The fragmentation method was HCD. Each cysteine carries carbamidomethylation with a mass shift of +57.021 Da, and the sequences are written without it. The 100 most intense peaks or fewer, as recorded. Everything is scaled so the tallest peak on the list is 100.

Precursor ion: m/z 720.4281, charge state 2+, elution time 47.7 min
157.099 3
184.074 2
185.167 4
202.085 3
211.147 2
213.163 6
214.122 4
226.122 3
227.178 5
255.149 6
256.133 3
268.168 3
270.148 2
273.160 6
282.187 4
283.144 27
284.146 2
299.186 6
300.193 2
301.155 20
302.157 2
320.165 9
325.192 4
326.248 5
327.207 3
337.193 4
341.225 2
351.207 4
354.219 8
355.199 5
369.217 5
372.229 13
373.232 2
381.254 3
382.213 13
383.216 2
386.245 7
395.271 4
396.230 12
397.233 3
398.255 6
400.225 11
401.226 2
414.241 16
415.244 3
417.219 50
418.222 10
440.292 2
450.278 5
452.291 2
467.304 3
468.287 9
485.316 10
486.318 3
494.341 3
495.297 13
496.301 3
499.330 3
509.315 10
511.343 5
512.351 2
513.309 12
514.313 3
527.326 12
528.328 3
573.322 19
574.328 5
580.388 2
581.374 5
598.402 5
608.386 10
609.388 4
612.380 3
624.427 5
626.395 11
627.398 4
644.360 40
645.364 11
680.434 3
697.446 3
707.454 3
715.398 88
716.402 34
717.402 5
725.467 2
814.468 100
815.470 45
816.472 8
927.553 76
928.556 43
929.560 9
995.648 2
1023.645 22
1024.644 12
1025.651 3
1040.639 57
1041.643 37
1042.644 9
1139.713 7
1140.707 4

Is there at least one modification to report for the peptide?
No, none.

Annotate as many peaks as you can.
320.165 y3 | 417.219 y4 | 573.322 y5 | 644.360 y6 | 715.398 y7 | 814.468 y8 | 927.553 y9 | 1040.639 y10 | 1139.713 y11 | 157.099 b2 | 214.122 b3 | 301.155 b4 | 400.225 b5 | 513.309 b6 | 626.395 b7 | 725.467 b8 | 1023.645 b11 | 283.144 b4-H2O | 382.213 b5-H2O | 495.297 b6-H2O | 608.386 b7-H2O | 707.454 b8-H2O | 273.160 a4 | 372.229 a5 | 485.316 a6 | 598.402 a7 | 995.648 a11 | 184.074 internal-GGS-H2O | 185.167 internal-VL-CO | 202.085 internal-GGS | 213.163 internal-VL | 227.178 internal-LL | 282.187 internal-SVL-H2O | 299.186 internal-AAR | 300.193 internal-SVL | 326.248 internal-VLL | 398.255 internal-VAAR | 284.146 b4-H2O 13C | 302.157 b4 13C | 373.232 a5 13C | 383.216 b5-H2O 13C | 401.226 b5 13C | 418.222 y4 13C | 486.318 a6 13C | 496.301 b6-H2O 13C | 514.313 b6 13C | 574.328 y5 13C | 609.388 b7-H2O 13C | 627.398 b7 13C | 645.364 y6 13C | 716.402 y7 13C | 717.402 y7 13C2 | 815.470 y8 13C | 816.472 y8 13C2 | 928.556 y9 13C | 929.560 y9 13C2 | 1024.644 b11 13C | 1025.651 b11 13C2 | 1041.643 y10 13C | 1042.644 y10 13C2 | 1140.707 y11 13C

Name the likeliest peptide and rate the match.
VGGSVLLVAARPPGF [confident, 99%]

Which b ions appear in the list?
b2, b3, b4, b5, b6, b7, b8 and b11.

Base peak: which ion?
The peak at m/z 814.468 belongs to y8, i.e. the last 8 residues (VAARPPGF), charge 1+.

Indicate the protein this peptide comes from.
SLAM family member 8 (SLAMF8, Q9P0V8), residues 29 to 43.